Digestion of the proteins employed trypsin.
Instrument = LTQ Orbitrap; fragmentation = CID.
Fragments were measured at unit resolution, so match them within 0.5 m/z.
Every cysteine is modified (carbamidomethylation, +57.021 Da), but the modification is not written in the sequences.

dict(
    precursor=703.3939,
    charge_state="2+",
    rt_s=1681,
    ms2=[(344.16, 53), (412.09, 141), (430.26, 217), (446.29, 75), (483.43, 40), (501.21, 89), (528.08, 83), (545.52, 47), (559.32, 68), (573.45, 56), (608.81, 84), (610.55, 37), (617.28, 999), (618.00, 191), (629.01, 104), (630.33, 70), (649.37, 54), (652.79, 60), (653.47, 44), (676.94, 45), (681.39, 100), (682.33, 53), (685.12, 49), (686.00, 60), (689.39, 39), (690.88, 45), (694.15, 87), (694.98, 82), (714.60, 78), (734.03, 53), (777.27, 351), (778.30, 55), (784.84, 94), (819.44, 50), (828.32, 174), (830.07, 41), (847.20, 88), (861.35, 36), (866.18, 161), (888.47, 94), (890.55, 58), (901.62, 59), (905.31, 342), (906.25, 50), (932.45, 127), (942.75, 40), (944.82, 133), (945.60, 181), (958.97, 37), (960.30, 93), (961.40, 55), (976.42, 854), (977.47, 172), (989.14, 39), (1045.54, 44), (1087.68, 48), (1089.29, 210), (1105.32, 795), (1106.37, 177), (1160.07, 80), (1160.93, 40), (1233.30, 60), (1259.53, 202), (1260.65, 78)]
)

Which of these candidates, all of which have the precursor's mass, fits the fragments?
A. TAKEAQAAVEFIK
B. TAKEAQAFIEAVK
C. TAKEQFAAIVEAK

B fits best. b and y ion matches: 13 for A, 19 for B and 12 for C.

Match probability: 99%
Ion assignments:
412.09,b4-H2O
430.26,b4
501.21,b5
559.32,y5
617.28,y11^2
629.01,b6
652.79,y12^2
694.15,parent-H2O^2
777.27,y7
778.30,y7 iso1
847.20,b8
905.31,y8
906.25,y8 iso1
960.30,b9
961.40,b9 iso1
976.42,y9
977.47,y9 iso1
1089.29,b10
1105.32,y10
1106.37,y10 iso1
1259.53,b12
1260.65,b12 iso1